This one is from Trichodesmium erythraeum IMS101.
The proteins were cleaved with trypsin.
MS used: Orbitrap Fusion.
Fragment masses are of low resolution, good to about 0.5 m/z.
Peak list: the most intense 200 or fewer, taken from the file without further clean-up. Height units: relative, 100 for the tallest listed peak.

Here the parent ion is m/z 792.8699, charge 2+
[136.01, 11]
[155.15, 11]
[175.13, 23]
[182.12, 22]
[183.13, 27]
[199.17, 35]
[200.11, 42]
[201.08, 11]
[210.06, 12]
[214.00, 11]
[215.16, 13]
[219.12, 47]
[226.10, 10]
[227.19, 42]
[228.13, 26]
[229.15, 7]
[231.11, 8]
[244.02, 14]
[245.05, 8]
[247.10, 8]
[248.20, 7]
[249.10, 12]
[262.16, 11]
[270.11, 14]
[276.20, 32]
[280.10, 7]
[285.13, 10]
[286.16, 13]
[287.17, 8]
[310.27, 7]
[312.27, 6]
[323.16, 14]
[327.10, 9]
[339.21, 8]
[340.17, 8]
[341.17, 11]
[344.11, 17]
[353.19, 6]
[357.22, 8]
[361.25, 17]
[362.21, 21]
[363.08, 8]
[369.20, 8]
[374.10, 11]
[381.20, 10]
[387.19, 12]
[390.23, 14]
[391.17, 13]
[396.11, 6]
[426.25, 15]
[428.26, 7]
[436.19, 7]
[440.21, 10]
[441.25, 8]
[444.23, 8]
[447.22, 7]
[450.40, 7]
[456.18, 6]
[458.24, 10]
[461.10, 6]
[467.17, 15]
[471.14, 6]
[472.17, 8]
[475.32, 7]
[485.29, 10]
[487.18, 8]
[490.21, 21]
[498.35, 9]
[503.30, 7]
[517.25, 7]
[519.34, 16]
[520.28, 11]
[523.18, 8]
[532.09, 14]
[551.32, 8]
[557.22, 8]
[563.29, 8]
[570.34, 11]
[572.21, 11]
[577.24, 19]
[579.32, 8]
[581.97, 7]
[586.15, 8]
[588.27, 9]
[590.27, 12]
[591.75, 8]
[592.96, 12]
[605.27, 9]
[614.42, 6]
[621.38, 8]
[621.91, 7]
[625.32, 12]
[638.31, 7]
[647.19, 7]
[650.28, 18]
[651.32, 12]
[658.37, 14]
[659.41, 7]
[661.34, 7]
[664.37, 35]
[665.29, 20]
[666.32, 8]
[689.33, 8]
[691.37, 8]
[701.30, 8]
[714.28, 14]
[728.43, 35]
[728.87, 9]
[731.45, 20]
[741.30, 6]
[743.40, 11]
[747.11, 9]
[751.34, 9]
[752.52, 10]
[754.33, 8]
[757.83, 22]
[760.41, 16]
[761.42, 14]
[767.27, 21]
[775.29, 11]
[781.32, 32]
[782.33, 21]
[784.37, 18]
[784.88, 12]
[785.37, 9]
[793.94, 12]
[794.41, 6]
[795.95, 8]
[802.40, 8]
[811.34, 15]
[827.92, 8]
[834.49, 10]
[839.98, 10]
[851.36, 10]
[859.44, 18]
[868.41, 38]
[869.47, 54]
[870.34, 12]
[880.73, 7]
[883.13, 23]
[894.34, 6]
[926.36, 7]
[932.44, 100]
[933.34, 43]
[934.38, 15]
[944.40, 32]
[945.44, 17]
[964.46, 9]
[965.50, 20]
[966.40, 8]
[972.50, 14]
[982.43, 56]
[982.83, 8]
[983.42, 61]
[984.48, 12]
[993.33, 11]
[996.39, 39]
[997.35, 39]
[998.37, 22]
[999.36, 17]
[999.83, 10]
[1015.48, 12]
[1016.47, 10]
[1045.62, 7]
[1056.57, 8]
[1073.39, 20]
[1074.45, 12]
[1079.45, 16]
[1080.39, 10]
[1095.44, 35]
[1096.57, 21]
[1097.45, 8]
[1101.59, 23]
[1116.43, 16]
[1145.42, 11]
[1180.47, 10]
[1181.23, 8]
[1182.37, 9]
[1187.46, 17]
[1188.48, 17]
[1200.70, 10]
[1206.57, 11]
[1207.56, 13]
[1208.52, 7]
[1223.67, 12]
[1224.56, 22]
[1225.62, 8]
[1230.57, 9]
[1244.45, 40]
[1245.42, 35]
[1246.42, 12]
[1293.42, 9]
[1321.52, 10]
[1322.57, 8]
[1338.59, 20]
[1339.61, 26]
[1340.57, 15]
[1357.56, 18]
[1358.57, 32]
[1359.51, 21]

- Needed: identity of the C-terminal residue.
  Residue: arginine (R).

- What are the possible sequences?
  M(ox)VDQLNGFSSEVSR - 0.99

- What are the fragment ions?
  y1: 175.13
a2: 219.12
b2: 247.10
y2: 262.16
b3-H2O: 344.11
y3: 361.25
b3: 362.21
b4-H2O: 472.17
b4 or y4: 490.21
y5: 577.24
b5-NH3: 586.15
y6-NH3: 647.19
y6: 664.37
y6 isotope: 665.29
a6: 689.33
y7: 811.34
y8-NH3: 851.36
y8: 868.41
y9-H2O: 964.46
y9: 982.43
y10 or b10: 1095.44
y11-NH3 or b11-H2O: 1206.57
y11: 1223.67
b11: 1224.56
b11 isotope: 1225.62
y12: 1338.59

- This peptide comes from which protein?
  Methyl-accepting chemotaxis sensory transducer (Tery_4229, Q10WZ4), residues 279 to 292.

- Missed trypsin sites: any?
  No, none.